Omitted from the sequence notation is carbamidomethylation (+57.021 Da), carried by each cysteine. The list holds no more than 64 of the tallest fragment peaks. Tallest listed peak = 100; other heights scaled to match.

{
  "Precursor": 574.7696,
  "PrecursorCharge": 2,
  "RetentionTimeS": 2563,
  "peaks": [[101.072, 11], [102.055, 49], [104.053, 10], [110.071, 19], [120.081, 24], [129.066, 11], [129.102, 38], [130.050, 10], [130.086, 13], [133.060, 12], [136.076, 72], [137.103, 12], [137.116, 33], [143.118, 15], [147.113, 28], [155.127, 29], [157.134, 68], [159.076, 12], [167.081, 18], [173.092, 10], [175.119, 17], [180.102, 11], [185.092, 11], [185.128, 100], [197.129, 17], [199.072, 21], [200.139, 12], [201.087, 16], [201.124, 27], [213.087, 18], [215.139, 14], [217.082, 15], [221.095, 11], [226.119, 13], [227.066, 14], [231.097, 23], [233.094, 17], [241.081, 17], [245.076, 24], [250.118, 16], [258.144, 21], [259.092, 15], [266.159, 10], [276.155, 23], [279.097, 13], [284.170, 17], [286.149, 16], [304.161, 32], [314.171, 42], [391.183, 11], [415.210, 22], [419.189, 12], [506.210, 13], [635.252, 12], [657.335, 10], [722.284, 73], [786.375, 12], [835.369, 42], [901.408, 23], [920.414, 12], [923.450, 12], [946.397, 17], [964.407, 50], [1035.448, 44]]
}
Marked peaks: b2 = 185.128; y6 = 722.284; a2 = 157.134; y8 = 964.407; imm E = 102.055; y9 = 1035.448; y7 = 835.369; b3 = 314.171; y1-H2O = 129.102; y1 = 147.113; y2 = 276.155; y2-H2O = 258.144; y8-H2O = 946.397; y1-NH3 = 130.086; y4 = 506.210; y5 = 635.252; y3 = 391.183
Proposed peptide: IAELSEDDQ(+0.98)K
Est. probability: 99%
Molecular formula: C47H77N11O22
Theoretical neutral mass: 1147.5245 Da
Bond coverage: 9 of 9
Source protein: GTP-binding protein 4 (GTPBP4, Q9BZE4)
Protein's organism: Homo sapiens
Observed mass: 1147.525 Da
Order taken from the database: none

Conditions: The sample under study is from Homo sapiens. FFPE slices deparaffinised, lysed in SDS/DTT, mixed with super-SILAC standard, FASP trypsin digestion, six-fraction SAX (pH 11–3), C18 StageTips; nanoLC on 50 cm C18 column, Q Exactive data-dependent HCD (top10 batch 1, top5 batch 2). Recorded for this sample: material: formalin-fixed paraffin-embedded tumor tissue; clinical group: diffuse large B-cell lymphoma; mixed: patient tumor and super-SILAC cell line standard; extract: tryptic peptides, strong anion exchange fractionation. The proteins underwent trypsin digestion. The peptide ions were fragmented by HCD.